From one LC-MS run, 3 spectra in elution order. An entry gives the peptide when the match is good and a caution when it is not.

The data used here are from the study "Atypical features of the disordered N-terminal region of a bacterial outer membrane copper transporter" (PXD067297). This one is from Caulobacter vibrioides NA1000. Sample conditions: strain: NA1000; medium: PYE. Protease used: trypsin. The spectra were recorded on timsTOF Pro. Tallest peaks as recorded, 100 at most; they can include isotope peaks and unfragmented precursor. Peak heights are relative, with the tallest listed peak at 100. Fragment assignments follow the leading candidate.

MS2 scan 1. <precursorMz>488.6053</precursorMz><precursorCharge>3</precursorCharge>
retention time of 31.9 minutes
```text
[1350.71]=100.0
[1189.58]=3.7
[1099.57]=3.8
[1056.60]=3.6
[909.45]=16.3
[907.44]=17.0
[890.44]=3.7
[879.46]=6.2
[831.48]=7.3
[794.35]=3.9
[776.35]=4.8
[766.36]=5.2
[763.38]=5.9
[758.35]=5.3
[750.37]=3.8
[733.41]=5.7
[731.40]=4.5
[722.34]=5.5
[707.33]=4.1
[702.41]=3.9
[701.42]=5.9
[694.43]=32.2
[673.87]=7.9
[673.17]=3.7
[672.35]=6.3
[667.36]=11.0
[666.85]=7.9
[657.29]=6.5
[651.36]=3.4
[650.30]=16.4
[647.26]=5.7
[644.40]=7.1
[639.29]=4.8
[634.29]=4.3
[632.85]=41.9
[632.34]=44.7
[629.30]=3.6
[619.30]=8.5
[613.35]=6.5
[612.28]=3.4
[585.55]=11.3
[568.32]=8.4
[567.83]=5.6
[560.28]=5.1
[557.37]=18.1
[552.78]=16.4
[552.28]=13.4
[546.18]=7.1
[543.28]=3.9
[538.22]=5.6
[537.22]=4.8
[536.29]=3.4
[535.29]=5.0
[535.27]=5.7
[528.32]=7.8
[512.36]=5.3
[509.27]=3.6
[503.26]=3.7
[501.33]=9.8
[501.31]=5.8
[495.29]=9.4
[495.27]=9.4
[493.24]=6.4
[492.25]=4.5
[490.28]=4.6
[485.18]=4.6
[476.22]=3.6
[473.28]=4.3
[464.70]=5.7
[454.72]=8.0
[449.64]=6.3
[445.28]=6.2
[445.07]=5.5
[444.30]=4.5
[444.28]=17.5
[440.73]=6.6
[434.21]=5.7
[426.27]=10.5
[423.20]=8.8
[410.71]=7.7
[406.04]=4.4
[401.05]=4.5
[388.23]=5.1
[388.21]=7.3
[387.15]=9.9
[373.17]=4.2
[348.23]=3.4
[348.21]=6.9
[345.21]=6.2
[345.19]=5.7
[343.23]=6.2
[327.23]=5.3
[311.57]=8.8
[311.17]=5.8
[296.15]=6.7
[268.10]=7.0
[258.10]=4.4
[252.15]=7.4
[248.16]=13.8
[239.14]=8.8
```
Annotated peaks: no ion series assigned
Rank 1: unidentified

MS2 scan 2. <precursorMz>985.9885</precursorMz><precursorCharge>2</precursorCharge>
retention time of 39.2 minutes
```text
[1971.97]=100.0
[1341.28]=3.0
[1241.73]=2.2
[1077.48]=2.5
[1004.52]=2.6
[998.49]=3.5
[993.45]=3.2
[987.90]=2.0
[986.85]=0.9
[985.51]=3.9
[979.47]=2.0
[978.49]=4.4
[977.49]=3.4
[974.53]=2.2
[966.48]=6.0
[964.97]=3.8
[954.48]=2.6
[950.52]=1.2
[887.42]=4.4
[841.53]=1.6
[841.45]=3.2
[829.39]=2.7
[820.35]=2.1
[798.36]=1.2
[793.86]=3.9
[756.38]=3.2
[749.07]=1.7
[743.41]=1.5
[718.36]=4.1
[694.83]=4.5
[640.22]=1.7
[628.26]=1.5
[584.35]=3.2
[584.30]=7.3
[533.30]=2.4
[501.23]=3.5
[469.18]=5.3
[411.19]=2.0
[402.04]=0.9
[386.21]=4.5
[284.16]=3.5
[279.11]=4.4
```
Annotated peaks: no ion series assigned
Rank 1: unassigned

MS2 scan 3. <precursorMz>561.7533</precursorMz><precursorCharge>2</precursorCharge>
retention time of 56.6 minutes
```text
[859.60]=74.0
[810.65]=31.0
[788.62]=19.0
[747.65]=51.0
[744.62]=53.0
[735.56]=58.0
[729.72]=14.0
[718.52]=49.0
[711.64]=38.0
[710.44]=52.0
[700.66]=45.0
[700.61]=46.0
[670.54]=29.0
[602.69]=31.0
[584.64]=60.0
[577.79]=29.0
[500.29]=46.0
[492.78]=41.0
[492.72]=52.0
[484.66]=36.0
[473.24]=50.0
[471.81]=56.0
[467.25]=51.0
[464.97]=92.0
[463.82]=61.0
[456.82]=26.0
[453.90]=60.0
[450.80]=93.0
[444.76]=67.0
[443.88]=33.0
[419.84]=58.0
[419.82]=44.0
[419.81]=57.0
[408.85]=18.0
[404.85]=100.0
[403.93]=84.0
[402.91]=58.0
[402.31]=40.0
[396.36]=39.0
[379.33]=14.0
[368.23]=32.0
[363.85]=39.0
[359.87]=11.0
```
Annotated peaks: no ion series assigned
Rank 1: unidentified